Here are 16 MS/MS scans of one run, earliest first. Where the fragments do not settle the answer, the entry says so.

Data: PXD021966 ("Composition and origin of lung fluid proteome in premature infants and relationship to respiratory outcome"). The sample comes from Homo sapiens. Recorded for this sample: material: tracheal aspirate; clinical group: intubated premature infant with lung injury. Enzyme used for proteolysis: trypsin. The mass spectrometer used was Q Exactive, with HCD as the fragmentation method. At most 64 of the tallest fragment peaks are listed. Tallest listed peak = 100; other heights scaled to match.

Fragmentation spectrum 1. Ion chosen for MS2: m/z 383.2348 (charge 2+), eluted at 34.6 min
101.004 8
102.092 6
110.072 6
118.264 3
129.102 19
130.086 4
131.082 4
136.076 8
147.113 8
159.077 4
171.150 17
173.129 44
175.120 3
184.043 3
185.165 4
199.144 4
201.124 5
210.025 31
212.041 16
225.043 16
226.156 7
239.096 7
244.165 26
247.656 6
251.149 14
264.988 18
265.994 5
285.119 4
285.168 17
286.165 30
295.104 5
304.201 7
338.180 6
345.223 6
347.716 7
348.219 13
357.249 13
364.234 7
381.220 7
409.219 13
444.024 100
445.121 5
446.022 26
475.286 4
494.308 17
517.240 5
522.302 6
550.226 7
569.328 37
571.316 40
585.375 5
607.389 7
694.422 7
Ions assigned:
* 110.07 = H immonium
* 129.10 = y(1)-H2O
* 130.09 = y(1)-NH3
* 147.11 = y(1)
* 226.16 = y(2)-H2O
* 244.17 = y(2)
* 251.15 = b(2)
* 357.25 = y(3)
* 409.22 = b(4)
* 494.31 = a(5)
* 522.30 = b(5)
Putative peptide: LHGTLPK 0.85
Elemental formula: C35H60N10O9
Monoisotopic mass: 764.4545 Da
Matched intensity: 19%
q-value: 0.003

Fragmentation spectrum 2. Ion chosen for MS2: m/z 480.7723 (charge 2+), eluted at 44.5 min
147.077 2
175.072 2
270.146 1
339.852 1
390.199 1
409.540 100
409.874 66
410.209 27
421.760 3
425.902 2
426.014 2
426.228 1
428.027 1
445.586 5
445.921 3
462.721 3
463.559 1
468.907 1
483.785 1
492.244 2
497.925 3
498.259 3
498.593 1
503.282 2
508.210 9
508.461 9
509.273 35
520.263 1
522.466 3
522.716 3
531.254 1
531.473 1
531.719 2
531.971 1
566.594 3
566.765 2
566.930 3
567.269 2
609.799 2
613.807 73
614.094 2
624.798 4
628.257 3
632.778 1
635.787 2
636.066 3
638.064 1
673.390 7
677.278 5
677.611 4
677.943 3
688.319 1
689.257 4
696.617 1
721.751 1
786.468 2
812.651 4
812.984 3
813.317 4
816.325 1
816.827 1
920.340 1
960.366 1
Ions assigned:
* 147.08 = a(2)
* 175.07 = b(2)
* 270.15 = b(3)-H2O
* 390.20 = y(3)
* 503.28 = y(4)
* 673.39 = y(6)
* 786.47 = y(7)
Putative peptide: SSIGLINEK 0.90
Elemental formula: C41H73N11O15
Monoisotopic mass: 959.5288 Da
Matched intensity: 3%
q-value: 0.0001

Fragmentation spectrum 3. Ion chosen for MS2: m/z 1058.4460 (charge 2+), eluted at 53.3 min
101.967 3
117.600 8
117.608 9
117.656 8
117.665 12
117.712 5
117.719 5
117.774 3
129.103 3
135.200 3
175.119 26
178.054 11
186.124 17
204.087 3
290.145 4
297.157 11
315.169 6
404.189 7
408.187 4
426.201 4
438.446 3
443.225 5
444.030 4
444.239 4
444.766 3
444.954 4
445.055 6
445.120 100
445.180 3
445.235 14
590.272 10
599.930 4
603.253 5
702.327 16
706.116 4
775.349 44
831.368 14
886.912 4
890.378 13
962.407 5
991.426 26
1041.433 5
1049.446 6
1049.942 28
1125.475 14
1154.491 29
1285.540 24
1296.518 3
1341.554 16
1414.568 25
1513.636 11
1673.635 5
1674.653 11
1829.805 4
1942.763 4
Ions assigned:
* 175.12 = y(1)
* 186.12 = b(2)
* 290.15 = y(2)
* 297.16 = b(3)-H2O
* 315.17 = b(3)
* 404.19 = y(3)
* 426.20 = b(4)-NH3
* 443.23 = b(4)
* 590.27 = y(4)
* 603.25 = b(5)
* 702.33 = b(6)
* 775.35 = y(6)
* 831.37 = b(7)
* 890.38 = y(7)
* 962.41 = b(8)
* 991.43 = y(8)
* 1049.45 = precursor-H2O²⁺
* 1049.94 = precursor-NH3²⁺
* 1125.48 = b(9)
* 1154.49 = y(9)
* 1285.54 = y(10)
* 1341.55 = b(11)
* 1414.57 = y(11)
* 1513.64 = y(12)
Putative peptide: GKEQC[+57.0215]VEMYTDGQWNDR 0.99
Elemental formula: C87H130N26O32S2
Monoisotopic mass: 2114.8786 Da
Matched intensity: 58%
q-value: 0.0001

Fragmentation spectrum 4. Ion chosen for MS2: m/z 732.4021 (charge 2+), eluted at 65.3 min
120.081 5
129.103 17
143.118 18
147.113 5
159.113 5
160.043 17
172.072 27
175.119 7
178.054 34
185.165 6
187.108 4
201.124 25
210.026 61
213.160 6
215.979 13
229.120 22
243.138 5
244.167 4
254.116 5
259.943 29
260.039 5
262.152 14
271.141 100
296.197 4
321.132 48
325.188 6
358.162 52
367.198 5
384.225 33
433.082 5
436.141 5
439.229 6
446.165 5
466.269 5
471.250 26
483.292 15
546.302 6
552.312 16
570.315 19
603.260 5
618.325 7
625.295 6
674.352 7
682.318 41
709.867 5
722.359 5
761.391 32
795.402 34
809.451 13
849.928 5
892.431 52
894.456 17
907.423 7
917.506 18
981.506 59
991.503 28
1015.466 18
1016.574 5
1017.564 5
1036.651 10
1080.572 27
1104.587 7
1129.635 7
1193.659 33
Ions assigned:
* 172.07 = b(2)
* 175.12 = y(1)
* 254.12 = b(3)-NH3
* 271.14 = b(3)
* 367.20 = b(4)-NH3
* 384.23 = b(4)
* 439.23 = y(8)-NH3²⁺
* 466.27 = b(5)-NH3
* 483.29 = b(5)
* 552.31 = b(6)-H2O
* 618.33 = y(6)-CH4SO
* 625.30 = y(5)
* 682.32 = y(6)
* 795.40 = y(7)
* 917.51 = y(9)-CH4SO
* 981.51 = y(9)
* 1016.57 = y(10)-CH4SO
* 1080.57 = y(10)
* 1193.66 = y(11)
Putative peptide: NGVLVSVLGTTTM[+15.9949]R 0.99
Elemental formula: C61H110N18O21S
Monoisotopic mass: 1462.7814 Da
Matched intensity: 39%
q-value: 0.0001

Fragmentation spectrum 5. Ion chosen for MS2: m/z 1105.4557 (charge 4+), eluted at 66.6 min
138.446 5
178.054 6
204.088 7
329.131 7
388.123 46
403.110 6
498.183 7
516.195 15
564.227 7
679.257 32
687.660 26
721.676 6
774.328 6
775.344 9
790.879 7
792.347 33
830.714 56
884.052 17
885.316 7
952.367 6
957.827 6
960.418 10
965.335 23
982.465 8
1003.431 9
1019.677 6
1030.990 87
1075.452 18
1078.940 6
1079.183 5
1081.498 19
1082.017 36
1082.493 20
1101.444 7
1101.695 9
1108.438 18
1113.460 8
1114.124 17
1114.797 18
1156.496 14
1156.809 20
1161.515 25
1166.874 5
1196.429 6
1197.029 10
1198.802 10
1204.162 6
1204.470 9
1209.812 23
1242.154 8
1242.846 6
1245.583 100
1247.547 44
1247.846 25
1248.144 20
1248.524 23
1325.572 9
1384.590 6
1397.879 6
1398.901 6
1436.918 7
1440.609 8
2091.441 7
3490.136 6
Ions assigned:
* 403.11 = int. DDGD
* 498.18 = b(5)-H2O
* 516.20 = b(5)
* 679.26 = b(6)
* 687.66 = y(18)³⁺
* 774.33 = b(7)-H2O
* 792.35 = b(7)
* 830.71 = y(22)³⁺
* 884.05 = y(23)³⁺
* 952.37 = b(8)
* 982.47 = y(17)²⁺
* 1030.99 = y(18)²⁺
* 1081.50 = y(19)²⁺
* 1113.46 = y(29)³⁺
* 1156.50 = y(30)³⁺
* 1161.52 = y(20)²⁺
* 1196.43 = b(10)
* 1197.03 = y(21)²⁺
* 1209.81 = y(31)³⁺
* 1245.58 = y(22)²⁺
* 1325.57 = y(23)²⁺
Putative peptide: LDDGDYLC[+57.0215]EDGC[+57.0215]QNNC[+57.0215]PAC[+57.0215]TPGQAQHYEGDRLC[+57.0215]GMLTK 0.90
Elemental formula: C177H272N54O67S6
Monoisotopic mass: 4417.7861 Da
Matched intensity: 49%
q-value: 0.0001

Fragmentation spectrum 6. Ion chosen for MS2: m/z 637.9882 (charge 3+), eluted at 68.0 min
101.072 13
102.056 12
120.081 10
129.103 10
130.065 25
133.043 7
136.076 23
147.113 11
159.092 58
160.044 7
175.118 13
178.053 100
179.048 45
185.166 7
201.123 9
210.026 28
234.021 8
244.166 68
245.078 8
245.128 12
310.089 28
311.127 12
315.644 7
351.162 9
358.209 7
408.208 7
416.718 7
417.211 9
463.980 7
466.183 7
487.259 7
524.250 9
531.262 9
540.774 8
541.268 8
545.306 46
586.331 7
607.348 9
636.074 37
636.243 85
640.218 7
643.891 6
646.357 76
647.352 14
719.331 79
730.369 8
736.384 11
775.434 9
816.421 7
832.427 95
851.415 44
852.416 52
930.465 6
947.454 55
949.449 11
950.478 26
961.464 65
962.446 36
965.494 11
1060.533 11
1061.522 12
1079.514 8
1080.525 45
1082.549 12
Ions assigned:
* 101.07 = Q immonium
* 102.06 = E immonium
* 159.09 = W immonium
* 175.12 = y(1)
* 408.21 = y(6)-NH3²⁺
* 416.72 = y(6)²⁺
* 524.25 = b(5)
* 540.77 = b(10)²⁺
* 545.31 = y(4)
* 646.36 = y(5)
* 832.43 = y(6)
* 852.42 = b(8)
* 947.45 = y(7)
* 965.49 = b(9)
* 1060.53 = y(8)
* 1080.53 = b(10)
Putative peptide: LGEHSLSQLDWTEQIR 0.90
Elemental formula: C83H130N24O28
Monoisotopic mass: 1910.9486 Da
Matched intensity: 34%
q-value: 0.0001

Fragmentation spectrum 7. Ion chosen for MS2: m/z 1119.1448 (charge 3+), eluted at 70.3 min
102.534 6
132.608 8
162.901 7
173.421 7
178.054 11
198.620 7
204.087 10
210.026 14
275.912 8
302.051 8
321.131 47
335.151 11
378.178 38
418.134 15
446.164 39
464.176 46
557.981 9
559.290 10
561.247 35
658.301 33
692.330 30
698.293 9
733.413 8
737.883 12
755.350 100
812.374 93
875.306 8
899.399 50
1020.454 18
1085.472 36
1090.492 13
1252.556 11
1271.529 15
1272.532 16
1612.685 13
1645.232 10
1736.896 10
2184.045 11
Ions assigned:
* 335.15 = y(2)
* 378.18 = y(6)²⁺
* 559.29 = b(6)-CH4SO
* 561.25 = y(4)
* 658.30 = y(5)
* 755.35 = y(6)
* 812.37 = y(7)
* 899.40 = y(8)
* 1085.47 = y(9)
* 1252.56 = b(11)
* 1271.53 = y(11)
* 1272.53 = b(22)²⁺
* 1612.69 = b(14)
Putative peptide: GFTM[+15.9949]IGEHSIYC[+57.0215]TVNNDEGEWSGPPPEC[+57.0215]R 0.90
Elemental formula: C142H207N39O50S3
Monoisotopic mass: 3354.4016 Da
Matched intensity: 55%
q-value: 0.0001

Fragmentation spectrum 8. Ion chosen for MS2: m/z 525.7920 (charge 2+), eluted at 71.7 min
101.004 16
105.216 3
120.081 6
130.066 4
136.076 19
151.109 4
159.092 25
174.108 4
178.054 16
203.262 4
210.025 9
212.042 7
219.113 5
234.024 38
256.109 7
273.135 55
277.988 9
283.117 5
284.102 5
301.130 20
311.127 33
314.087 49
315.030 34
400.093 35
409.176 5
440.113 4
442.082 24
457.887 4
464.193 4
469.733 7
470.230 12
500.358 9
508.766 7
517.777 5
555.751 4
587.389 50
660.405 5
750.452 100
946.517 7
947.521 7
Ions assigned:
* 136.08 = Y immonium
* 159.09 = W immonium
* 273.14 = a(2)
* 283.12 = b(2)-H2O
* 284.10 = b(2)-NH3
* 301.13 = b(2)
* 464.19 = b(3)
* 500.36 = y(4)
* 587.39 = y(5)
* 750.45 = y(6)
Putative peptide: NWYSLVIR 0.90
Elemental formula: C50H75N13O12
Monoisotopic mass: 1049.5658 Da
Matched intensity: 44%
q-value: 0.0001

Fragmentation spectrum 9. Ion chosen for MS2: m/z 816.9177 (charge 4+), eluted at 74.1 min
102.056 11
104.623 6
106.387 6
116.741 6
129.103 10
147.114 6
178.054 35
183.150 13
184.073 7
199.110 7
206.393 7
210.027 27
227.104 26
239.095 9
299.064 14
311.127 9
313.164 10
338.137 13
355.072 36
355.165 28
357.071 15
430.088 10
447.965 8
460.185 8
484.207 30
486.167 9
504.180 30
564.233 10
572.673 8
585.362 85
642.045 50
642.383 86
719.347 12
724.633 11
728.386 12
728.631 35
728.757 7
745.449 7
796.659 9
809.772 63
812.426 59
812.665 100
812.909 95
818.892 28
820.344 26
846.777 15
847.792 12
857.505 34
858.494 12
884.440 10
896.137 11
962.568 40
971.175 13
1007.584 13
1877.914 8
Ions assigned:
* 102.06 = E immonium
* 129.10 = y(1)-H2O
* 147.11 = y(1)
* 199.11 = int. PE-CO
* 227.10 = int. PE
* 338.14 = b(3)-NH3
* 355.17 = b(3)
* 484.21 = int. EPEQ
* 504.18 = int. PGM[+15.9949]SD
* 564.23 = b(5)-NH3
* 585.36 = y(5)
* 642.05 = y(17)³⁺
* 642.38 = y(17)³⁺ 13C
* 728.39 = y(26)⁴⁺
* 728.63 = y(26)⁴⁺ 13C
* 809.77 = y(22)³⁺
* 812.43 = precursor-H2O⁴⁺
* 812.67 = precursor-NH3⁴⁺
* 812.91 = precursor-NH3⁴⁺ 13C
* 820.34 = b(7)-H2O
* 857.51 = y(15)²⁺
* 962.57 = y(17)²⁺
* 1007.58 = y(9)
Putative peptide: QPEPEQEPGM[+15.9949]SDPLPKPLRDPLPDPLLDK 0.90
Elemental formula: C144H230N36O48S
Monoisotopic mass: 3263.6384 Da
Matched intensity: 69%
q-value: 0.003

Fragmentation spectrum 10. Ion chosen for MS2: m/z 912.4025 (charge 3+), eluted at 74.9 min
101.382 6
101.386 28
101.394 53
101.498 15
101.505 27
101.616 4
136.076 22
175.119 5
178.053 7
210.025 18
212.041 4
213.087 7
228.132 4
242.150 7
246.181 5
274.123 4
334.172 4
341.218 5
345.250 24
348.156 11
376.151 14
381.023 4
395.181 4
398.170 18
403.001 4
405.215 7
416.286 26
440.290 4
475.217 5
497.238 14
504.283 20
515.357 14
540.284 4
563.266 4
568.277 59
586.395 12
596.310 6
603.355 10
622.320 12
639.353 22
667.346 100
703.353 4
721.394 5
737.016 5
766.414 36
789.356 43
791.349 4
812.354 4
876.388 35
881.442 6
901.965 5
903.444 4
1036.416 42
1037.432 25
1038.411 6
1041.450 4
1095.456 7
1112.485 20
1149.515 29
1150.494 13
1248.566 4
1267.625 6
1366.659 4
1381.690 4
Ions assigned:
* 136.08 = Y immonium
* 175.12 = y(1)
* 376.15 = int. PDY
* 395.18 = y(6)²⁺
* 475.22 = int. PDYV
* 563.27 = y(4)
* 789.36 = y(6)
* 812.35 = y(13)²⁺
* 876.39 = y(7)
* 1036.42 = y(8)
* 1041.45 = b(9)
* 1095.46 = b(10)-NH3
* 1112.49 = b(10)
* 1149.52 = y(9)
* 1248.57 = y(10)
Putative peptide: YFNAGQTC[+57.0215]VAPDYVLC[+57.0215]SPEMQER 0.90
Elemental formula: C117H175N31O39S3
Monoisotopic mass: 2734.1826 Da
Matched intensity: 26%
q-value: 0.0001

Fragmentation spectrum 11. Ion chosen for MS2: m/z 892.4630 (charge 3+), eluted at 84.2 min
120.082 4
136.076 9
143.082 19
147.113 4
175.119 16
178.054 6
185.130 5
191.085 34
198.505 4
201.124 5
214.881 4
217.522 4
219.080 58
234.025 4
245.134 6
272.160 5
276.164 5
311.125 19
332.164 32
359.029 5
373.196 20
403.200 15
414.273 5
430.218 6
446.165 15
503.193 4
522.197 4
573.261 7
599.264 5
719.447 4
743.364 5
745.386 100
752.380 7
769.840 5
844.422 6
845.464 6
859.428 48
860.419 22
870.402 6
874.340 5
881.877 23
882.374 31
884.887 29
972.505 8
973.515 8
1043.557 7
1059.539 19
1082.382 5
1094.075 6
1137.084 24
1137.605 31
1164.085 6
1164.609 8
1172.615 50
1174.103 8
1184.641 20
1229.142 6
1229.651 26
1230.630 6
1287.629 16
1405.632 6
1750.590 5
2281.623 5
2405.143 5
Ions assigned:
* 136.08 = Y immonium
* 175.12 = y(1)
* 185.13 = int. IA
* 191.09 = a(2)
* 201.12 = int. TV
* 219.08 = b(2)
* 272.16 = int. IAS
* 276.16 = y(2)
* 332.16 = b(3)
* 373.20 = y(7)²⁺
* 403.20 = b(4)
* 430.22 = y(8)²⁺
* 573.26 = b(6)-H2O
* 743.36 = b(14)-H2O²⁺
* 745.39 = y(7)
* 752.38 = b(14)²⁺
* 859.43 = y(8)
* 972.51 = y(9)
* 973.52 = y(9) 13C
* 1059.54 = y(10)
* 1137.08 = y(21)²⁺
* 1164.09 = y(22)-NH3²⁺
* 1172.62 = y(11)
* 1229.14 = y(23)²⁺
* 1287.63 = y(12)
Putative peptide: SMIASTAITVHYLDLSLNPSGEVTR 0.90
Elemental formula: C116H191N31O39S
Monoisotopic mass: 2674.3636 Da
Matched intensity: 57%
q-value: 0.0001

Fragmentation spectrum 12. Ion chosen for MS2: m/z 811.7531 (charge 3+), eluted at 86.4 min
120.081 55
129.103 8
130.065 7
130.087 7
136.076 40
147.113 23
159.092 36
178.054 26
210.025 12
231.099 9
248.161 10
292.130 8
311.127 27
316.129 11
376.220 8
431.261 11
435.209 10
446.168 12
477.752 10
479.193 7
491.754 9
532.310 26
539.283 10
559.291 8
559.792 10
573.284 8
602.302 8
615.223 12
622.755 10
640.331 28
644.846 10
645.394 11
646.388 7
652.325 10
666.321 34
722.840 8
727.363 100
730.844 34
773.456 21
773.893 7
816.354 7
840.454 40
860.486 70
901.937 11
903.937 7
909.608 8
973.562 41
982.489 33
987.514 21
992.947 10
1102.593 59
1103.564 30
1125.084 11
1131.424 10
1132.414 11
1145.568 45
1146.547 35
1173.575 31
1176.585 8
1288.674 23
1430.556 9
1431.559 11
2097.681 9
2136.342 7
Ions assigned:
* 129.10 = y(1)-H2O
* 130.09 = y(1)-NH3
* 136.08 = Y immonium
* 147.11 = y(1)
* 159.09 = W immonium
* 316.13 = int. WE
* 431.26 = y(4)
* 435.21 = b(8)²⁺
* 479.19 = int. YWE
* 491.75 = b(9)²⁺
* 532.31 = y(5)
* 573.28 = b(10)²⁺
* 644.85 = y(11)²⁺
* 645.39 = y(6)
* 666.32 = b(11)²⁺
* 730.84 = b(12)²⁺
* 773.46 = y(7)
* 860.49 = y(8)
* 973.56 = y(9)
* 982.49 = b(9)
* 1102.59 = y(10)
* 1125.08 = y(19)²⁺
* 1145.57 = b(10)
* 1288.67 = y(11)
Putative peptide: SPGVDREQLYWELSQLTNGIK 0.99
Elemental formula: C108H169N29O35
Monoisotopic mass: 2432.2336 Da
Matched intensity: 47%
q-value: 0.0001

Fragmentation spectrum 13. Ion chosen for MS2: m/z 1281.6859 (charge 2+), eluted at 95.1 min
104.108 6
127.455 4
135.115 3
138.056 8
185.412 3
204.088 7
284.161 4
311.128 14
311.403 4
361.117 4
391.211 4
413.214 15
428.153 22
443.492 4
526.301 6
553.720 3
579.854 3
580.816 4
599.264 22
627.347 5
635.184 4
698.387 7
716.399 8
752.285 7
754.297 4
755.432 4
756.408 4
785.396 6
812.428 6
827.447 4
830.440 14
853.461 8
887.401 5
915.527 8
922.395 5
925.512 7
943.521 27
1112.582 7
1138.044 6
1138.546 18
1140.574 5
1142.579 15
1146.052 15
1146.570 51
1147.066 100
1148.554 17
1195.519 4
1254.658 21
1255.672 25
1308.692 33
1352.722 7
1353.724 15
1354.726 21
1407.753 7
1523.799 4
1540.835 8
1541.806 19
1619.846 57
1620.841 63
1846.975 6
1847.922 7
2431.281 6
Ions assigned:
* 284.16 = b(3)
* 627.35 = b(6)-H2O
* 698.39 = b(7)-H2O
* 716.40 = b(7)
* 756.41 = y(6)
* 812.43 = b(9)-H2O
* 830.44 = b(9)
* 853.46 = y(7)
* 915.53 = a(10)
* 925.51 = b(10)-H2O
* 943.52 = b(10)
* 1112.58 = y(10)
* 1254.66 = b(13)
* 1255.67 = b(13) 13C
* 1308.69 = y(12)
* 1407.75 = y(13)
* 1619.85 = y(15)
* 1620.84 = b(17)-H2O
* 1846.98 = y(18)
Putative peptide: SPVLTFAGGLPDVPVTSAPVTAFYR 0.90
Elemental formula: C120H184N28O34
Monoisotopic mass: 2561.3530 Da
Matched intensity: 39%
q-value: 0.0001

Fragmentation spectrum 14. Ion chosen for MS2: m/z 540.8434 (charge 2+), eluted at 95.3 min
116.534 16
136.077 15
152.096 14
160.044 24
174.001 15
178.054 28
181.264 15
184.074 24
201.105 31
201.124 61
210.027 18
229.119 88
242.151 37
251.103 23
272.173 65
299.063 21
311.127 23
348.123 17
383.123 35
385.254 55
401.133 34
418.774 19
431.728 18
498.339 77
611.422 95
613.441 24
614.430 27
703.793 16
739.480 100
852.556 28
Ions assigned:
* 201.12 = a(2)
* 229.12 = b(2)
* 739.48 = y(6)
* 852.56 = y(7)
Putative peptide: DLLTHKILK 0.85
Elemental formula: C50H89N13O13
Monoisotopic mass: 1079.6703 Da
Matched intensity: 26%
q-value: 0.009

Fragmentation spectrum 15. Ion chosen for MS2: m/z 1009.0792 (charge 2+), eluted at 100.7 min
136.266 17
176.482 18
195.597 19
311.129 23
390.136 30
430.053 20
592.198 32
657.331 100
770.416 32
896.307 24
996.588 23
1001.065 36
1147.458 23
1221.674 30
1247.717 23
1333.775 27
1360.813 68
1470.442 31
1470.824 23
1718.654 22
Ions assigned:
* 657.33 = y(6)
* 770.42 = y(7)
* 996.59 = y(9)
* 1247.72 = b(11)
* 1333.78 = y(12)
* 1360.81 = b(12)
Putative peptide: NIITEIIHSILLPNQNGK 0.60

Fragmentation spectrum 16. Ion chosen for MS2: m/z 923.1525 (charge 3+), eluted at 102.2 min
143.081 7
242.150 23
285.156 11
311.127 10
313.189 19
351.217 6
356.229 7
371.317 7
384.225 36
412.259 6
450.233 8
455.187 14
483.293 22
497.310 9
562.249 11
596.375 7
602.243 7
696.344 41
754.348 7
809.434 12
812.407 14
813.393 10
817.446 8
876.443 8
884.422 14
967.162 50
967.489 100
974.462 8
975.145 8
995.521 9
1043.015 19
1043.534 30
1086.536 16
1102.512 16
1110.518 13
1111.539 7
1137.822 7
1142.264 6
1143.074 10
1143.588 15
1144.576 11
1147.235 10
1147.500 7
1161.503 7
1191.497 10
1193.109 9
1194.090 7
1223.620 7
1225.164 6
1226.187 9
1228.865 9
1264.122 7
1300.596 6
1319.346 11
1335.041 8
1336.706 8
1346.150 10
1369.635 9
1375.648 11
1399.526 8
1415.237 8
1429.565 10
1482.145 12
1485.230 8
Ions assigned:
* 143.08 = b(2)
* 242.15 = b(3)
* 313.19 = b(4)
* 356.23 = a(5)
* 384.23 = b(5)
* 483.29 = b(6)
* 596.38 = b(7)
* 696.34 = y(6)
* 809.43 = y(7)
* 995.52 = y(9)
* 1043.02 = y(18)²⁺
* 1086.54 = y(19)²⁺
* 1143.07 = y(20)²⁺
* 1223.62 = y(11)
* 1336.71 = y(12)
Putative peptide: AAVAAVLSPEEFM[+15.9949]VLLDSVLPESAHR 0.90
Elemental formula: C123H199N31O39S
Monoisotopic mass: 2766.4262 Da
Matched intensity: 29%
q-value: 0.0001